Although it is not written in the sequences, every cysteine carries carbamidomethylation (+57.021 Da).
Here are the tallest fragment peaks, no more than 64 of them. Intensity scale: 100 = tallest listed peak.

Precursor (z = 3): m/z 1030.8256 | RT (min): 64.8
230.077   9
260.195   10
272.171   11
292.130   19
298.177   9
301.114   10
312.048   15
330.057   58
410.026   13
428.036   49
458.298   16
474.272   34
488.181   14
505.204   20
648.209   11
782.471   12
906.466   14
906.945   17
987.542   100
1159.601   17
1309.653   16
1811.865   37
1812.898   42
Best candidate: GFDNACPISGFIPAAEFHGDPQNTSLSLK 0.60 / another sequence or form 0.40
Peaks accounted for:
| m/z | ion |
|---|---|
| 230.077 | int DN |
| 260.195 | y2 |
| 292.130 | a3 |
| 298.177 | int PIS |
| 301.114 | int DNA |
| 488.181 | b5-NH3 |
| 505.204 | b5 |
| 648.209 | b6-NH3 |
| 906.466 | y17++ |
| 987.542 | y9 |
| 1159.601 | y11 |
| 1811.865 | y17 |

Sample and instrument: Organism: Klebsiella pneumoniae. The sample: extract: phosphopeptide enrichment. Cleaved with trypsin. The peptides were measured on TripleTOF 5600.